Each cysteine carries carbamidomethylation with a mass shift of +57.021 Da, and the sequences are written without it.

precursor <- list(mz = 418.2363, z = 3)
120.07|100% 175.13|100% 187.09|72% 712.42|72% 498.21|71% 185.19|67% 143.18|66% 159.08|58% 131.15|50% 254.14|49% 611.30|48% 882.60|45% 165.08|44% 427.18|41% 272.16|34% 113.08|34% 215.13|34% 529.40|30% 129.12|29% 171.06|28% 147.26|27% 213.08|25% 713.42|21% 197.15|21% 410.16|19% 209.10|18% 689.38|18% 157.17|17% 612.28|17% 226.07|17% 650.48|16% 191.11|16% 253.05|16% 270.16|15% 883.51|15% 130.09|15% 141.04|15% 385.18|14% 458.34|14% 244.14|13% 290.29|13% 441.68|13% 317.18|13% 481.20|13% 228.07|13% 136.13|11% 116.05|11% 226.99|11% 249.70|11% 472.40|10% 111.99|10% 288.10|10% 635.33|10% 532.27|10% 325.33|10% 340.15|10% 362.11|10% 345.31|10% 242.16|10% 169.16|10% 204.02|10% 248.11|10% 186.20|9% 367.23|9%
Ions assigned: 175.13 -> y1, 290.29 -> y2, 427.18 -> y3, 498.21 -> y4, 249.70 -> y4^2+, 611.30 -> y5, 712.42 -> y6, 882.60 -> y8, 441.68 -> y8^2+, 159.08 -> b2, 272.16 -> b3, 481.20 -> y4-NH3, 141.04 -> b2-H2O, 254.14 -> b3-H2O, 131.15 -> a2, 244.14 -> a3, 410.16 -> y3-NH3 or b5-H2O, 612.28 -> y5 isotope, 713.42 -> y6 isotope, 883.51 -> y8 isotope
Plausible peptides:
1. GTLVGLTLAHDR [very high, 99%]
Elemental formula: C54H93N17O17 | Calculated monoisotopic mass: 1251.6935 Da | Mass error: -5.2 ppm | Cleavages seen: 9 of 11 | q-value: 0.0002 | Protein: glycerol kinase (AB1Y20_011420, A0AB34IQ28) | Location: 394-405 | Protein's organism: Prymnesium parvum | Neutral mass: 1251.687 Da | Order not shown by the fragments: G1-T2, G5-L6

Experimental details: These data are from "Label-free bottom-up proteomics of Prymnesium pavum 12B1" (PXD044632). The biological material was derived from Prymnesium parvum. Sample conditions: strain: 12B1; material: lyophilized cell pellet; extract: tryptic peptides (urea/SDS lysate). Proteins were subjected to digestion with trypsin. Fragmentation was carried out by HCD, with Orbitrap Fusion as the instrument. Expect fragment mass errors of up to 0.5 m/z.